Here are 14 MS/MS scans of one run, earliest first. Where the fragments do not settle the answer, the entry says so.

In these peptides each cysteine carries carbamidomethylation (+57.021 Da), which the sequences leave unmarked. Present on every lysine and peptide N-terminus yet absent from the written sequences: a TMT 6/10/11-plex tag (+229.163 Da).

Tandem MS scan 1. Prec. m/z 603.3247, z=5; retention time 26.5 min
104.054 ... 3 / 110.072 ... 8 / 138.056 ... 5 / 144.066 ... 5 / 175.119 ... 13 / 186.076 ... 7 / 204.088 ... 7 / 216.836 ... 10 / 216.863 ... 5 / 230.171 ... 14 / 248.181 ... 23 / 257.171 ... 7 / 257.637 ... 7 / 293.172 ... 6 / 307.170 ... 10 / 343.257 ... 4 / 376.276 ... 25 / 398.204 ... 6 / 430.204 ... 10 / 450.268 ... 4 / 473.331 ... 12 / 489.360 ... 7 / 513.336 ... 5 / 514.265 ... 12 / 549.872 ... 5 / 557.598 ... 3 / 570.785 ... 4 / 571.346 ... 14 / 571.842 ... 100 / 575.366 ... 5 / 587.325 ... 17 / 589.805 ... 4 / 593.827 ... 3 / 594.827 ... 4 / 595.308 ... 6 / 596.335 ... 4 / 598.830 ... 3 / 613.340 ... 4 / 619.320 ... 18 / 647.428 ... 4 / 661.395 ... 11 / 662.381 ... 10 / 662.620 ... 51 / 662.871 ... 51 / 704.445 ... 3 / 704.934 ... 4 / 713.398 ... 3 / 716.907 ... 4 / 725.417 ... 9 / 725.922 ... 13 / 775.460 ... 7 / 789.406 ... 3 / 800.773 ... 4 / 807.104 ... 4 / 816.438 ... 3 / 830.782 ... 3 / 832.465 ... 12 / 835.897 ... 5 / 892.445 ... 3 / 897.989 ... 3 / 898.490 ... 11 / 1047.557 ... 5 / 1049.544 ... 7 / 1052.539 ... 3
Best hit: not identified
Precursor neutral mass: 3011.587 Da

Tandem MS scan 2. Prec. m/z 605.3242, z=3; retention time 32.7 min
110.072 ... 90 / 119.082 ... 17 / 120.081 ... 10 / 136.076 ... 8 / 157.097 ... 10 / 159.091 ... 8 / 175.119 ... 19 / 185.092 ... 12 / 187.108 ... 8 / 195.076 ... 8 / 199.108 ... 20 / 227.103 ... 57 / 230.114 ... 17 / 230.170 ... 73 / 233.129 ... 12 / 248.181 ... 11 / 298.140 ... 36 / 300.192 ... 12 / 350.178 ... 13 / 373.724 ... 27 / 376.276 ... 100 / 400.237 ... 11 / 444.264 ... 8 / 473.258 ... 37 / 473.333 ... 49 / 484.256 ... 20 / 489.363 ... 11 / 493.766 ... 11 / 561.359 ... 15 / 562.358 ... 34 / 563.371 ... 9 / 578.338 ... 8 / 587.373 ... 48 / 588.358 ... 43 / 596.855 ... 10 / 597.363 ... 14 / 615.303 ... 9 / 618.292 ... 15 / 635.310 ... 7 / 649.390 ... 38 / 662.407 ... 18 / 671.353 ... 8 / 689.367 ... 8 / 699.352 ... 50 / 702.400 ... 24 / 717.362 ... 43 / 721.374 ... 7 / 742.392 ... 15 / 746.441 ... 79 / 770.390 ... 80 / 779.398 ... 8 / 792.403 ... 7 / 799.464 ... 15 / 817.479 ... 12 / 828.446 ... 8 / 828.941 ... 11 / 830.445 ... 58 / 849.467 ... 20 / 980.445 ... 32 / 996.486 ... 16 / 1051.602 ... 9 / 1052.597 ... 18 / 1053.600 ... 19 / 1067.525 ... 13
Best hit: ENPEAPEAPSWK as its M+1 isotope (confidence 99%)
Molecular formula: C76[13C]8H127N17[15N]2O25 | Precursor neutral mass: 1812.951 Da (M+1 peak)
Fragment annotation:
| m/z | ion |
|---|---|
| 376.276 | y1 |
| 562.358 | y2 |
| 649.390 | y3 |
| 746.441 | y4 |
| 373.724 | y4^2 |
| 817.479 | y5 |
| 473.258 | b2 |
| 699.352 | b4 |
| 770.390 | b5 |
| 996.486 | b7 |
| 1067.525 | b8 |
| 799.464 | y5-H2O |
| 400.237 | y5-H2O^2 |
| 671.353 | a4 |
| 742.392 | a5 |
| 298.140 | internal PEA |
| 159.091 | W immonium |
| 230.170 | cleaved tag |

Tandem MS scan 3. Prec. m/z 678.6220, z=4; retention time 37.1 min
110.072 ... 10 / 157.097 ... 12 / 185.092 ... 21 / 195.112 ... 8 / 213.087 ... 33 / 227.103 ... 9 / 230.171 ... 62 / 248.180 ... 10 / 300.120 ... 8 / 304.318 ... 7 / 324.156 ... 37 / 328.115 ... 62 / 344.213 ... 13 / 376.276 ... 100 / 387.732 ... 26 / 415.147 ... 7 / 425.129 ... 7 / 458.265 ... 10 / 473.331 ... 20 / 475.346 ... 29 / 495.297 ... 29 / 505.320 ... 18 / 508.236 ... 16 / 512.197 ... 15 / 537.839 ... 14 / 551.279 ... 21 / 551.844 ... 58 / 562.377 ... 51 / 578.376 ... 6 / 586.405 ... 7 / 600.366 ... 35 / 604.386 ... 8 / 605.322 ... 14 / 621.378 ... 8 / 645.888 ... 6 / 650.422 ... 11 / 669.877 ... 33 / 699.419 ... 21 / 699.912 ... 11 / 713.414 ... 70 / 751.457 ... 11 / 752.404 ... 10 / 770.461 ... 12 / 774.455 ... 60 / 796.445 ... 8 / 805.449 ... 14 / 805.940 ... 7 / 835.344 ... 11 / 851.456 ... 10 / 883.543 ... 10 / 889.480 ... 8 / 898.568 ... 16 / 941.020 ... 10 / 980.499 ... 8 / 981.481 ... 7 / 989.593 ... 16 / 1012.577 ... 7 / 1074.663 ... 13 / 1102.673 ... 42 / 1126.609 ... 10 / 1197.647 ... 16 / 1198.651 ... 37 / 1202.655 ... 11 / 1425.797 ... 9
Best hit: KLECLPPEPSPDDPDSVK as its M+1 isotope (confidence 99%)
Molecular formula: C111[13C]12H199N24[15N]3O38S | Precursor neutral mass: 2710.459 Da (M+1 peak)
Fragment annotation:
| m/z | ion |
|---|---|
| 376.276 | y1 |
| 475.346 | y2 |
| 562.377 | y3 |
| 774.455 | y5 |
| 387.732 | y5^2 |
| 889.480 | y6 |
| 551.279 | y8^2 |
| 989.593 | b4 |
| 495.297 | b4^2 |
| 1102.673 | b5 |
| 551.844 | b5^2 |
| 600.366 | b6^2 |
| 713.414 | b8^2 |
| 805.449 | b10^2 |
| 796.445 | b10-H2O^2 |
| 157.097 | internal PS-CO |
| 185.092 | internal PS |
| 195.112 | internal PP |
| 213.087 | internal PD |
| 227.103 | internal PE |
| 300.120 | internal SPD |
| 324.156 | internal PPE |
| 328.115 | internal PDD |
| 415.147 | internal SPDD |
| 512.197 | internal PSPDD |
| 230.171 | cleaved tag |

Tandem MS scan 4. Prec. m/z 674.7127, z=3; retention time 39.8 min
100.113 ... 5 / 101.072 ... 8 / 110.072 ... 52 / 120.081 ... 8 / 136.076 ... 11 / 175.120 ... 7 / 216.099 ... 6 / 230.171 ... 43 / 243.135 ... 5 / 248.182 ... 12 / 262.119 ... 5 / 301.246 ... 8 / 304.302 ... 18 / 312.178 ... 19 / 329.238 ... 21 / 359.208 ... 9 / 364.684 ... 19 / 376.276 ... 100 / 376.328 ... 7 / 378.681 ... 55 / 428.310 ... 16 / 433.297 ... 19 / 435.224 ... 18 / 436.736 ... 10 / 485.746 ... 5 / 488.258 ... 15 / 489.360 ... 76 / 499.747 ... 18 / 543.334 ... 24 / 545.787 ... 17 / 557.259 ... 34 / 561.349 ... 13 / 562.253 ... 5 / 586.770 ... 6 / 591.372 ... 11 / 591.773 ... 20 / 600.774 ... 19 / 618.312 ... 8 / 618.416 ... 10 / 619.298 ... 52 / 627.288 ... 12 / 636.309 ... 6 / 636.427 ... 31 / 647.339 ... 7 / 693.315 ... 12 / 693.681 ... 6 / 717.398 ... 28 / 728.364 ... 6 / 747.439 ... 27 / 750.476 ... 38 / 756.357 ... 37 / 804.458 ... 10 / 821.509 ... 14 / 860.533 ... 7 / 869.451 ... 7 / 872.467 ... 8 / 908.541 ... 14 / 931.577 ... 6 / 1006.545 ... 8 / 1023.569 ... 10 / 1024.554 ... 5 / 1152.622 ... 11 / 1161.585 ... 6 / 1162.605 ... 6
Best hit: TESAVSSQAAIEELK as its M+1 isotope (confidence 75%)
Precursor neutral mass: 2021.116 Da (M+1 peak)
Fragment annotation:
| m/z | ion |
|---|---|
| 376.276 | y1 |
| 489.360 | y2 |
| 747.439 | y4 |
| 860.533 | y5 |
| 931.577 | y6 |
| 717.398 | b5 |
| 1161.585 | b10 |
| 101.072 | Q immonium |
| 230.171 | cleaved tag |

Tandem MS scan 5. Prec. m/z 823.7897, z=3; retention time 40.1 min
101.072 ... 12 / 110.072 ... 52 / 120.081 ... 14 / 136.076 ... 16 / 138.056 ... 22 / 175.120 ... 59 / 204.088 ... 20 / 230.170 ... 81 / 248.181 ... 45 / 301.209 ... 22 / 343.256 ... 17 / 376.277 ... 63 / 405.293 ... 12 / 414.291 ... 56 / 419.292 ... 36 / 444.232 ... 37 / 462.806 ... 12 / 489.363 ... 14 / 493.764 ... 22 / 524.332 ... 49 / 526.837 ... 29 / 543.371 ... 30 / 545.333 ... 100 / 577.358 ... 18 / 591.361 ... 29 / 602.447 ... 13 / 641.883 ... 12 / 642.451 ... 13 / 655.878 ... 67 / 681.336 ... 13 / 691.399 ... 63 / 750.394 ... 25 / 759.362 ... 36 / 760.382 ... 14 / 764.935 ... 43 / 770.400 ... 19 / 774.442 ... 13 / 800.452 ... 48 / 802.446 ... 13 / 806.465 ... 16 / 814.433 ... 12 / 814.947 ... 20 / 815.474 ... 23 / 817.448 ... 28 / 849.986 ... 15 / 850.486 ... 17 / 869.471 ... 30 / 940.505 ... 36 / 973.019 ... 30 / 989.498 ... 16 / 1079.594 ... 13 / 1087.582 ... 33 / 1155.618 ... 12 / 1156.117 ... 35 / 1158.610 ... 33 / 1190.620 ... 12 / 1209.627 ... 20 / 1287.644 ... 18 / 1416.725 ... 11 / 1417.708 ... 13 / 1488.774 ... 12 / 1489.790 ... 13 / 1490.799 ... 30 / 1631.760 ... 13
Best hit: KIHSQEEAFAVMDVLHR as its M+1 isotope (confidence 98%)
Molecular formula: C104[13C]8H180N28[15N]2O30S | Precursor neutral mass: 2468.347 Da (M+1 peak)
Fragment annotation:
| m/z | ion |
|---|---|
| 175.120 | y1 |
| 524.332 | y4 |
| 770.400 | y6 |
| 869.471 | y7 |
| 940.505 | y8 |
| 1087.582 | y9 |
| 1158.610 | y10 |
| 1287.644 | y11 |
| 419.292 | b3^2 |
| 462.806 | b4^2 |
| 526.837 | b5^2 |
| 591.361 | b6^2 |
| 655.878 | b7^2 |
| 691.399 | b8^2 |
| 764.935 | b9^2 |
| 800.452 | b10^2 |
| 849.986 | b11^2 |
| 973.019 | b13^2 |
| 817.448 | prec-H2O^3 |
| 101.072 | Q immonium |
| 110.072 | H immonium |
| 120.081 | F immonium |
| 230.170 | cleaved tag |
| 850.486 | b11^2 M+1 |

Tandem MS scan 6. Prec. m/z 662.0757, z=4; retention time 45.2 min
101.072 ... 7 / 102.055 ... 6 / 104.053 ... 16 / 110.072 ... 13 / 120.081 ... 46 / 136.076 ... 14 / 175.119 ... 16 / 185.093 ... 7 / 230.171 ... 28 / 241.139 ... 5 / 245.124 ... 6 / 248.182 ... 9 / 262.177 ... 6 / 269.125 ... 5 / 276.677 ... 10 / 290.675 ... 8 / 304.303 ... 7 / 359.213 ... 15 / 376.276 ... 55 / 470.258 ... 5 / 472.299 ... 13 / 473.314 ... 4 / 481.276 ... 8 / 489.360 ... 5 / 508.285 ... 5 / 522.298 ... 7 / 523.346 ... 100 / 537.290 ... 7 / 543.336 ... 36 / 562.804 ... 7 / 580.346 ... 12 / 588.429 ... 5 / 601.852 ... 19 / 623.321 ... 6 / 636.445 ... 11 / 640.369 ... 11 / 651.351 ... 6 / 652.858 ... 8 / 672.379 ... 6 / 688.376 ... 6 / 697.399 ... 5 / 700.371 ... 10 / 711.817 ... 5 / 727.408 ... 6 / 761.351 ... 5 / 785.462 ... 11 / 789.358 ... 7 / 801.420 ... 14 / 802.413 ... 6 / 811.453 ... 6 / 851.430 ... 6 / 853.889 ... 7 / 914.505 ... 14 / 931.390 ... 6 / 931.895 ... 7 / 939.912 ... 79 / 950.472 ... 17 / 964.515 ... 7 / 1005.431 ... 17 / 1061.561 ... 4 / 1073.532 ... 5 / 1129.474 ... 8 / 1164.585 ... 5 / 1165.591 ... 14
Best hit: EIAPGNQNAVCGDEGDMIFK with a sodium ion in place of a proton (+21.982 Da) (unlocalised) (confidence 90%)
Organism: Rattus norvegicus | Precursor neutral mass: 2644.274 Da
Fragment annotation:
| m/z | ion |
|---|---|
| 376.276 | y1 |
| 523.346 | y2 |
| 262.177 | y2^2 |
| 470.258 | y6^2 |
| 711.817 | y10^2 |
| 761.351 | y11^2 |
| 853.889 | y13^2 |
| 359.213 | b1 |
| 472.299 | b2 |
| 543.336 | b3 |
| 811.453 | b6 |
| 269.125 | internal PGN |
| 101.072 | Q immonium |
| 102.055 | E immonium |
| 104.053 | M immonium |
| 120.081 | F immonium |
| 230.171 | cleaved tag |

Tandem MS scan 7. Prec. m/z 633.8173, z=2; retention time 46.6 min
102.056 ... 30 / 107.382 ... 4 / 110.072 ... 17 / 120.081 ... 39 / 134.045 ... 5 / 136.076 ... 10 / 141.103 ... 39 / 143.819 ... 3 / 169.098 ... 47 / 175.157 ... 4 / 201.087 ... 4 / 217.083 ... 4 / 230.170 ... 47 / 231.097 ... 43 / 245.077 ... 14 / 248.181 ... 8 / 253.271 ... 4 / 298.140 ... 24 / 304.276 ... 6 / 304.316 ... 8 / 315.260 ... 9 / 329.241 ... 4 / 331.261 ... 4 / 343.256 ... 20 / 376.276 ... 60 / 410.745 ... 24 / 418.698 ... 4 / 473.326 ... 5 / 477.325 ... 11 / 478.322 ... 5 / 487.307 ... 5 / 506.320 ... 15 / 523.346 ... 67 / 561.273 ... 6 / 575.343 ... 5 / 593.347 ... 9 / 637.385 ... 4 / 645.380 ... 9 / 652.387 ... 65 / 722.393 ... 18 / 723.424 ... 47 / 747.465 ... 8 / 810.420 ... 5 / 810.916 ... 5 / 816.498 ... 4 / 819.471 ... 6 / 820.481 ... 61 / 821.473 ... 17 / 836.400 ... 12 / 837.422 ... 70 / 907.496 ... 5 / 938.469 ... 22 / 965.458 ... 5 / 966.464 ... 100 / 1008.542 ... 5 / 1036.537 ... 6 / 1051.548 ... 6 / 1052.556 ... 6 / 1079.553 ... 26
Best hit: VTGFLCEPD (confidence 70%)
Precursor neutral mass: 1265.620 Da
Fragment annotation:
| m/z | ion |
|---|---|
| 134.045 | y1 |
| 231.097 | y2 |
| 329.241 | b1 |
| 487.307 | b3 |
| 747.465 | b5 |
| 907.496 | b6 |
| 1036.537 | b7 |
| 1008.542 | a7 |
| 102.056 | E immonium |
| 120.081 | F immonium |
| 230.170 | cleaved tag |

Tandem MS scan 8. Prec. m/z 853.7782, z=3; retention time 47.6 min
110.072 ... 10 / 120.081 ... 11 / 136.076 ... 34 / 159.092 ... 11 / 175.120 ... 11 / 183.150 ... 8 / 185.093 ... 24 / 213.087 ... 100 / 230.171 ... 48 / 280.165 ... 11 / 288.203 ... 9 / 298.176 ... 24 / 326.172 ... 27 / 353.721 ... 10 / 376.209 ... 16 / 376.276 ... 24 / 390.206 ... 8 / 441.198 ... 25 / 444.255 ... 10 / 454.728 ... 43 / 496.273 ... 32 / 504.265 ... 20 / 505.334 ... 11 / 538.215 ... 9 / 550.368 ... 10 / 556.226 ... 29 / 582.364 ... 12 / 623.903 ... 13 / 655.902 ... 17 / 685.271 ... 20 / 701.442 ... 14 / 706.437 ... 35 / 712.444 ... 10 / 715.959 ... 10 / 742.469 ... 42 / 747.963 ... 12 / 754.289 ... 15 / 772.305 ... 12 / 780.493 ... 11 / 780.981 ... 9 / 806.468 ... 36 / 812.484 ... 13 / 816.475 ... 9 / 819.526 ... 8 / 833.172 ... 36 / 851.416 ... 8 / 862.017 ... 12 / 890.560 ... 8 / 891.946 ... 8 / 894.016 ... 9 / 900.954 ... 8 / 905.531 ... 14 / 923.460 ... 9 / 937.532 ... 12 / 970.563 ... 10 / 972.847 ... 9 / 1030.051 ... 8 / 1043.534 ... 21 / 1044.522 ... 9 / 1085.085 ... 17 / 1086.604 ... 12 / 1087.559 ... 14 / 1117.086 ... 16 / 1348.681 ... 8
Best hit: not identified
Precursor neutral mass: 2558.313 Da

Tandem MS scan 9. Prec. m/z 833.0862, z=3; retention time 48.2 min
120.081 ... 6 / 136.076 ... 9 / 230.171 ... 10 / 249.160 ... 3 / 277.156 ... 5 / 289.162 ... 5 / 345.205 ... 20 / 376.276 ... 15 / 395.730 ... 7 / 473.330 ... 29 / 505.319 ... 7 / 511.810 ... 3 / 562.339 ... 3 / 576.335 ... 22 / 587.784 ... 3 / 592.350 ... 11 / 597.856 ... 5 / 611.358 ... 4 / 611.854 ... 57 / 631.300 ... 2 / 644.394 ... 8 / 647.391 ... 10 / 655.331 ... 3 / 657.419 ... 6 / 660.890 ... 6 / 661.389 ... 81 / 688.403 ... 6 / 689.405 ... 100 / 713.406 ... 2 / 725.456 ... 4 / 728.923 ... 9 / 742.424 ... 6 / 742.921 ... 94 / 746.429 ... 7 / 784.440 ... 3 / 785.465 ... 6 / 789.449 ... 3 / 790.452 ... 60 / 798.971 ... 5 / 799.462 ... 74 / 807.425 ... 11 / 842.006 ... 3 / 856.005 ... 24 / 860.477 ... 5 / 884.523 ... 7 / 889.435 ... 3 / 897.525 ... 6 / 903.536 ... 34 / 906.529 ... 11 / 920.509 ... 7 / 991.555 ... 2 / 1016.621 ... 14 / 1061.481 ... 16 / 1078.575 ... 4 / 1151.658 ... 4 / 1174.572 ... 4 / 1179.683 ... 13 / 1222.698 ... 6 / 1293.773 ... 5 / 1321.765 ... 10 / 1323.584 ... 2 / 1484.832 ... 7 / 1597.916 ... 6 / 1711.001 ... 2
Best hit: YFDSFGDLSSASAIM[Dioxidation]GNPK (confidence 40%)
Precursor neutral mass: 2496.237 Da
Fragment annotation:
| m/z | ion |
|---|---|
| 376.276 | y1 |
| 473.330 | y2 |
| 644.394 | y4 |
| 807.425 | y5 |
| 920.509 | y6 |
| 991.555 | y7 |
| 1078.575 | y8 |
| 655.331 | b3 |
| 889.435 | b5 |
| 1061.481 | b7 |
| 1174.572 | b8 |
| 120.081 | F immonium |
| 136.076 | Y immonium |
| 230.171 | cleaved tag |

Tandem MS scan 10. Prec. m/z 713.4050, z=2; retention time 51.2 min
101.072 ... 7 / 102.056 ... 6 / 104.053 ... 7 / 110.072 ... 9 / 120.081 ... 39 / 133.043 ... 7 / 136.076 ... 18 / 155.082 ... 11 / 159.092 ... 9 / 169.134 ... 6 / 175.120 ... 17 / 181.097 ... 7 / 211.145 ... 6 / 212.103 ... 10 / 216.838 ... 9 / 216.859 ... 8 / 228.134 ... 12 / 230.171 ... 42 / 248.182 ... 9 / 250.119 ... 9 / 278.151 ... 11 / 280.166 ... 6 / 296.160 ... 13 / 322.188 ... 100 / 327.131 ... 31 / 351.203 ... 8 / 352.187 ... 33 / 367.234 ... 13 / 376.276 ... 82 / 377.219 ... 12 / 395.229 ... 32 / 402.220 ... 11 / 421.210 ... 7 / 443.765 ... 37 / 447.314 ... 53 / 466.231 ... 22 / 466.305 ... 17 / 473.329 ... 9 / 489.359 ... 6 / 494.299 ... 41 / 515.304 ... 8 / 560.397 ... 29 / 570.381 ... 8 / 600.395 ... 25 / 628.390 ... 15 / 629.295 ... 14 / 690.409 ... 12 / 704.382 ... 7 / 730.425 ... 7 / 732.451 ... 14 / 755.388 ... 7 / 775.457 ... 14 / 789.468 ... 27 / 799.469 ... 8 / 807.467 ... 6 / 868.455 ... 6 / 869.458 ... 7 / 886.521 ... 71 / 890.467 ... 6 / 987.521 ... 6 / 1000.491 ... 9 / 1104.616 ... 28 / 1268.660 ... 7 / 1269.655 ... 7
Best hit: GDLLFLTN[Deamidated]FR (confidence 98%)
Molecular formula: C64[13C]4H105N14[15N]O18 | Precursor neutral mass: 1424.795 Da
Fragment annotation:
| m/z | ion |
|---|---|
| 175.120 | y1 |
| 322.188 | y2 |
| 402.220 | b2 |
| 515.304 | b3 |
| 628.390 | b4 |
| 775.457 | b5 |
| 1104.616 | b8 |
| 600.395 | a4 |
| 120.081 | F immonium |
| 230.171 | cleaved tag |

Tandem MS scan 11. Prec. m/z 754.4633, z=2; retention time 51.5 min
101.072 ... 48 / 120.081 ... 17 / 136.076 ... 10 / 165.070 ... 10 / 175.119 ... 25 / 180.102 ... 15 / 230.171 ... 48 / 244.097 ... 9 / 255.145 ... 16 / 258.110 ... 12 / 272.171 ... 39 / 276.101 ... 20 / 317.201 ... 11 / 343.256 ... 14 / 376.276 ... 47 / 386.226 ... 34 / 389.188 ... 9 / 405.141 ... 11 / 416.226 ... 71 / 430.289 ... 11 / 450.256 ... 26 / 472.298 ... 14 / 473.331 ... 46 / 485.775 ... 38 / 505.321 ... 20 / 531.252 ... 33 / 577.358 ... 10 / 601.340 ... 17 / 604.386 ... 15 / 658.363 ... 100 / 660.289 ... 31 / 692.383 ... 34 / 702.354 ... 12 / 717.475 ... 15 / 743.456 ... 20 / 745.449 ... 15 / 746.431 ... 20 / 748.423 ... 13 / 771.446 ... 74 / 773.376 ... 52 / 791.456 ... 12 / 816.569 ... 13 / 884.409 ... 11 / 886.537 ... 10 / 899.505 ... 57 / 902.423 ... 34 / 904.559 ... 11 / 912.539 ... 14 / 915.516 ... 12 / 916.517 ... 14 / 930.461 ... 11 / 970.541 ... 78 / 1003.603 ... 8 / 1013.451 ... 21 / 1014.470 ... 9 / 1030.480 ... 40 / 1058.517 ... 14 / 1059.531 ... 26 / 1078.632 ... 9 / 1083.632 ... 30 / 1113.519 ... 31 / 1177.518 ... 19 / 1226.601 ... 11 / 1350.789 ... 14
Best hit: SLFDVLVEK (confidence 90%)
Molecular formula: C65[13C]8H120N12[15N]2O19 | Organism: Rattus norvegicus | Precursor neutral mass: 1506.912 Da
Fragment annotation:
| m/z | ion |
|---|---|
| 376.276 | y1 |
| 505.321 | y2 |
| 604.386 | y3 |
| 717.475 | y4 |
| 1078.632 | y7 |
| 317.201 | b1 |
| 430.289 | b2 |
| 577.358 | b3 |
| 692.383 | b4 |
| 791.456 | b5 |
| 1003.603 | b7 |
| 886.537 | b6-H2O |
| 745.449 | prec-H2O^2 |
| 120.081 | F immonium |
| 230.171 | cleaved tag |

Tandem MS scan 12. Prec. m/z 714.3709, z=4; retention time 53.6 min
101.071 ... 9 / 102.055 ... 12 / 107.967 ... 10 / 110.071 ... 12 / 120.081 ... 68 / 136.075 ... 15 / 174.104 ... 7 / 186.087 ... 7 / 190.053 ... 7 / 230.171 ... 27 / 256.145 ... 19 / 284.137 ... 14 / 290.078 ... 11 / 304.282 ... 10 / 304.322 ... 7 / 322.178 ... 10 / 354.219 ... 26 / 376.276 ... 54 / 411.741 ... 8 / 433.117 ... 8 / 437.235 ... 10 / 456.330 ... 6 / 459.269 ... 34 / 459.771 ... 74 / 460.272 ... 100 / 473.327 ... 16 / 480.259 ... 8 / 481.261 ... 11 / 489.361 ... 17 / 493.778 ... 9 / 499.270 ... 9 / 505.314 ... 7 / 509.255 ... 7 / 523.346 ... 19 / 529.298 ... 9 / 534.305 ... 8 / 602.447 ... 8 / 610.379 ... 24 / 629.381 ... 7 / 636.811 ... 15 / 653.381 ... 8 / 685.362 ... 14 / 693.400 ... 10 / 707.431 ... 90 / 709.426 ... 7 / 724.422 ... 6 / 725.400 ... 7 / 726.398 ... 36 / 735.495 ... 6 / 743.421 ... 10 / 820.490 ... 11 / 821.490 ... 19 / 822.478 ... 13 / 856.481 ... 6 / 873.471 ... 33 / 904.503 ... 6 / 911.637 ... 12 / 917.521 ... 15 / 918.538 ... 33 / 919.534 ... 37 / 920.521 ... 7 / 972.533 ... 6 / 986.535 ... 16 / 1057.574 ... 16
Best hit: PGDINFLACTLECEGQLPSFK (confidence 90%)
Molecular formula: C121[13C]8H202N28[15N]2O38S2 | Organism: Rattus norvegicus | Precursor neutral mass: 2853.454 Da
Fragment annotation:
| m/z | ion |
|---|---|
| 376.276 | y1 |
| 523.346 | y2 |
| 610.379 | y3 |
| 707.431 | y4 |
| 354.219 | y4^2 |
| 499.270 | b3 |
| 726.398 | b5 |
| 873.471 | b6 |
| 986.535 | b7 |
| 1057.574 | b8 |
| 481.261 | b3-H2O |
| 101.071 | Q immonium |
| 102.055 | E immonium |
| 120.081 | F immonium |
| 230.171 | cleaved tag |

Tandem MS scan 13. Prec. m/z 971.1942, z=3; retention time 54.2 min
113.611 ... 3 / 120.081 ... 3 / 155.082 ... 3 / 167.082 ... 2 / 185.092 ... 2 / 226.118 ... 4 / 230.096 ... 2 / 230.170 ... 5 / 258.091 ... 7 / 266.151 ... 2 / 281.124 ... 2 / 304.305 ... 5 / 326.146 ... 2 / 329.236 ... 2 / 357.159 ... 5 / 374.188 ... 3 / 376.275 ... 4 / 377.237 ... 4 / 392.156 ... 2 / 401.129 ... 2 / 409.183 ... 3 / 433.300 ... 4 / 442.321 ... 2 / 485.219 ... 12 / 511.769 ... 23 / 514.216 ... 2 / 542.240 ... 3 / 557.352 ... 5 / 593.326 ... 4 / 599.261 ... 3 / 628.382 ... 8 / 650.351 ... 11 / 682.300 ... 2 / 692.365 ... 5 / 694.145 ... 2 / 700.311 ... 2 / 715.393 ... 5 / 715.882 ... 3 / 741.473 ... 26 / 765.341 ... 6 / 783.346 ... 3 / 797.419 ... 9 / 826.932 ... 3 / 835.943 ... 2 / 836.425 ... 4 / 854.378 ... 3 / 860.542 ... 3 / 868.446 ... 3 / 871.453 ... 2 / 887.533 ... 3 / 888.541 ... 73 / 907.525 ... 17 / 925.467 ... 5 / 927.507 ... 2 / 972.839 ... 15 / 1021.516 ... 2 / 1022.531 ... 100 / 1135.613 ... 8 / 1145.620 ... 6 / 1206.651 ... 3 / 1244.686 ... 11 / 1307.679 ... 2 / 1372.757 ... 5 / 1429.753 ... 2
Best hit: DSVTIFGVSAGGTSVSSHVVSPM[Oxidation]SK as its M+1 isotope (confidence 35%) or ILSCHSDVISPSAALISREGRNGSR (confidence 20%)
Different peptides fit this precursor.
Precursor neutral mass: 2910.561 Da (M+1 peak)
Fragment annotation under the best match:
| m/z | ion |
|---|---|
| 376.275 | y1 |
| 1135.613 | b9 |
| 1206.651 | b10 |
| 593.326 | y3-NH3 |
| 120.081 | F immonium |
| 230.170 | cleaved tag |

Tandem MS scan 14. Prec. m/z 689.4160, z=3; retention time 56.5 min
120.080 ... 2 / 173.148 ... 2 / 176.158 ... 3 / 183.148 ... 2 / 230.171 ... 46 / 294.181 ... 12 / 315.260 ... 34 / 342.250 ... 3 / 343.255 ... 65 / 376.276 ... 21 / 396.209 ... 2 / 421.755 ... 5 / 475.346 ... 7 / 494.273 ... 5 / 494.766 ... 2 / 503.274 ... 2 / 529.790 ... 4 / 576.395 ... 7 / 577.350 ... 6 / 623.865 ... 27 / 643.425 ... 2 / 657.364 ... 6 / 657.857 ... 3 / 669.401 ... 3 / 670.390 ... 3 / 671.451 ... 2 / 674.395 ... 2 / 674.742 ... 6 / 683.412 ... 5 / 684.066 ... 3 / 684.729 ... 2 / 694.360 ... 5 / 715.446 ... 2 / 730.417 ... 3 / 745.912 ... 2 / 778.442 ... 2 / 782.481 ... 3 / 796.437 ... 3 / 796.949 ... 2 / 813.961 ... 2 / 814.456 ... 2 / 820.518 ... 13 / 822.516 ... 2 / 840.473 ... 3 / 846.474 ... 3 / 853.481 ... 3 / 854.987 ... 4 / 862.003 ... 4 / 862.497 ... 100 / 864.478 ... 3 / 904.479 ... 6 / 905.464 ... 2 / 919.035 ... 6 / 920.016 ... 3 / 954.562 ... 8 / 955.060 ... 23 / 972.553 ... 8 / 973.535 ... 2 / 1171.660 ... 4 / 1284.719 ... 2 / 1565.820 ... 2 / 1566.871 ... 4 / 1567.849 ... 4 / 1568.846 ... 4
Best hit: IPAGTILTLDMLTVK plus a sodium ion in place of a proton (+21.982 Da), site not determined (confidence 90%)
Precursor neutral mass: 2065.226 Da
Fragment annotation:
| m/z | ion |
|---|---|
| 376.276 | y1 |
| 475.346 | y2 |
| 576.395 | y3 |
| 820.518 | y5 |
| 1171.660 | y8 |
| 1284.719 | y9 |
| 778.442 | y12^2 |
| 813.961 | y13^2 |
| 862.497 | y14^2 |
| 343.255 | b1 |
| 669.401 | b5 |
| 853.481 | y14-H2O^2 |
| 315.260 | a1 |
| 683.412 | prec-H2O^3 |
| 230.171 | cleaved tag |
| 814.456 | y13^2 M+1 |

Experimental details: In terms of species, the sample is from Rattus norvegicus. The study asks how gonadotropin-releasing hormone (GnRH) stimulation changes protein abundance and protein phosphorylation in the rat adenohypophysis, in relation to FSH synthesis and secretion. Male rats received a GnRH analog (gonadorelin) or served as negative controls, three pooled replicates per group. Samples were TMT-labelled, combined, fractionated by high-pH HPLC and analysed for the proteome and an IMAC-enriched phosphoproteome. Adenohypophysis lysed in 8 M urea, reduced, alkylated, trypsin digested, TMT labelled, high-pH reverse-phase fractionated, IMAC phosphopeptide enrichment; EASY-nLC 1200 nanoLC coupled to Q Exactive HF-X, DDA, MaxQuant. Conditions of this sample: material: adenohypophysis; multiplexed conditions: negative control and GnRH (gonadorelin) treated. Proteolysis: trypsin. For these spectra the fragmentation method was HCD.